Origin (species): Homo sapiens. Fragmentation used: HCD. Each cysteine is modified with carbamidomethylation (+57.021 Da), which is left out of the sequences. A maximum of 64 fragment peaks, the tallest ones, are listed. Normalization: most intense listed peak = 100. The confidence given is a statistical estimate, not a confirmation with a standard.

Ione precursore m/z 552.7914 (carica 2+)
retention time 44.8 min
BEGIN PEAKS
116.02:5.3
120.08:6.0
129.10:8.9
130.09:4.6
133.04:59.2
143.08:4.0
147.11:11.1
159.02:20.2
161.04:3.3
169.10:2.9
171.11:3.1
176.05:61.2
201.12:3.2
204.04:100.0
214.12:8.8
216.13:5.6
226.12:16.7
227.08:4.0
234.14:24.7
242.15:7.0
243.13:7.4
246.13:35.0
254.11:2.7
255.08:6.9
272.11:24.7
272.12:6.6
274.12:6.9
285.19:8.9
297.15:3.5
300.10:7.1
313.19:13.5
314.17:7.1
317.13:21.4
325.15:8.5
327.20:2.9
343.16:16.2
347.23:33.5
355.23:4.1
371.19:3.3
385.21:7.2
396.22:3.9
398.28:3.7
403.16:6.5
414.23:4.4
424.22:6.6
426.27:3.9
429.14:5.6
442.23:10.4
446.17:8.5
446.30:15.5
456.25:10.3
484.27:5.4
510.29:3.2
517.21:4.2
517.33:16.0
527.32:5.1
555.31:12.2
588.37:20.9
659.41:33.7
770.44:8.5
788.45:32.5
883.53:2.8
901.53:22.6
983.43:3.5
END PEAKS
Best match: [+43.0058]-CLEAAAVLSK
Chance of being right: 0.99
Next best: -
Elemental formula: C46H81N13O16S
Precursor error: +3.4 ppm
Share of listed intensity explained: 70%
Residues whose order the peaks leave open: none
Ion assignments:
y1-H2O 129.10
y1-NH3 130.09
immonium C(cam) 133.04
int. AA 143.08
y1 147.11
int. AV 171.11
a1 176.05
int. LS 201.12
b1 204.04
int. AAA 214.12
y2-H2O 216.13
y2 234.14
int. AAV 242.15
int. LE 243.13
int. EAA-H2O 254.11
int. EAA 272.12
int. AAAV 313.19
int. LEA 314.17
b2 317.13
int. EAAA 343.16
y3 347.23
int. AAVL 355.23
int. LEAA 385.21
b3 446.17
y4 446.30
b4 517.21
y5 517.33
y6 588.37
y7 659.41
y8-H2O 770.44
y8 788.45
y9-H2O 883.53
y9 901.53